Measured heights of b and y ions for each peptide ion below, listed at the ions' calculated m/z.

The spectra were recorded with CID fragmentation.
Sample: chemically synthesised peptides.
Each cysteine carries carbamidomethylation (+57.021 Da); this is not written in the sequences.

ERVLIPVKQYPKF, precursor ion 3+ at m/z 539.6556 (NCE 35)
166.086 38 y1
196.121 1 y3²⁺
249.655 5 b4²⁺
286.151 15 b2
294.181 56 y2
306.197 20 b5²⁺
341.682 9 y5²⁺
354.724 143 b6²⁺
385.219 19 b3
391.234 127 y3
404.258 16 b7²⁺
405.729 48 y6²⁺
455.263 8 y7²⁺
468.305 13 b8²⁺
498.303 337 b4
503.790 496 y8²⁺
532.335 36 b9²⁺
554.297 61 y4
560.332 11 y9²⁺
611.388 999 b5
613.866 168 b10²⁺
662.393 66 b11²⁺
666.408 43 y11²⁺
682.356 107 y5
708.440 11 b6
726.440 557 b12²⁺
744.458 40 y12²⁺
807.509 226 b7
810.451 164 y6
909.519 38 y7
935.604 53 b8
1006.572 86 y8
1063.662 5 b9
1119.656 1 y9
1226.726 31 b10

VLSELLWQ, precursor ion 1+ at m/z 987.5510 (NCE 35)
300.192 19 b3
333.156 19 y2
429.234 24 b4
446.240 26 y3
542.318 138 b5
559.324 48 y4
655.403 465 b6
688.366 9 y5
775.398 52 y6
841.482 999 b7

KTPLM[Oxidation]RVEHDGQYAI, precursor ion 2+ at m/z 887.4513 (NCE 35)
327.203 1 b3
366.202 6 y3
402.188 2 y7²⁺
440.287 12 b4
486.271 7 b8²⁺
494.261 5 y4
516.243 16 y9²⁺
551.282 19 y5
587.322 10 b5
594.294 19 y10²⁺
612.314 8 b10²⁺
640.824 33 b11²⁺
666.309 12 y6
704.854 36 b12²⁺
724.354 6 y12²⁺
743.423 18 b6
772.880 57 y13²⁺
786.385 54 b13²⁺
803.368 64 y7
821.904 123 b14²⁺
823.404 999 y14²⁺
842.492 33 b7
932.411 5 y8
971.534 37 b8
1031.479 8 y9
1108.593 24 b9
1187.580 2 y10
1223.620 82 b10
1280.642 5 b11
1334.616 5 y11
1544.753 13 y13

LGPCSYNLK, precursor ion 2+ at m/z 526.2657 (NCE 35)
171.113 4 b2
260.197 10 y2
268.166 2 b3
269.155 1 y4²⁺
374.240 10 y3
392.687 4 y6²⁺
428.196 13 b4
441.213 999 y7²⁺
469.724 190 y8²⁺
515.228 9 b5
537.303 22 y4
624.335 54 y5
678.292 4 b6
784.366 28 y6
792.334 7 b7
881.419 48 y7
905.419 10 b8
938.440 35 y8